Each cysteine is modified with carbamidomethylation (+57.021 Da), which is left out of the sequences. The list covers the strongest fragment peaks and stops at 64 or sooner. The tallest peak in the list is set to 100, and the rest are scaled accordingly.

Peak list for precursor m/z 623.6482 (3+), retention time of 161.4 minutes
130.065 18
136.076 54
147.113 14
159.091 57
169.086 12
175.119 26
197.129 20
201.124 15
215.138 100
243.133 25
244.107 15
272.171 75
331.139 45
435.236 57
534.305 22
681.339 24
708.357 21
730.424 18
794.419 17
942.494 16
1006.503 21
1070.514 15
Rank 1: EIISGWLEM[+15.9949]LM[+15.9949]VYPR
Conf.: near certain, 99%
Elemental formula: C85H133N19O24S2
Monoisotopic mass: 1867.9212 Da
Share of listed intensity explained: 86%
Bond coverage: 8 of 14
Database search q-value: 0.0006
Fragment assignments:
130.065 18 ?
136.076 54 imm(Y)
147.113 14 ?
159.091 57 imm(W)
169.086 12 ?
175.119 26 y1
197.129 20 ?
201.124 15 int(IS)
215.138 100 a2
243.133 25 b2
244.107 15 int(GW)
272.171 75 y2
331.139 45 int(SGW)
435.236 57 y3
534.305 22 y4
681.339 24 y5
708.357 21 ?
730.424 18 y6-CH4SO
794.419 17 y6
942.494 16 ?
1006.503 21 y8-CH4SO
1070.514 15 y8

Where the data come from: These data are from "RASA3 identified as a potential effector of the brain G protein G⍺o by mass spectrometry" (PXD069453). Sample origin: Mus musculus. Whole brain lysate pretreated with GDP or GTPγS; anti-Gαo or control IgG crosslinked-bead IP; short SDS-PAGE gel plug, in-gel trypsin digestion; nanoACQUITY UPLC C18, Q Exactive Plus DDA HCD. The sample: material: whole brain lysate immunoprecipitate; treatment: anti-Gαo IP, GTPγS; dose: 100 µM nucleotide; extract: gel plug in-gel tryptic digest. The proteins underwent trypsin digestion. Spectra were acquired on Q Exactive Plus.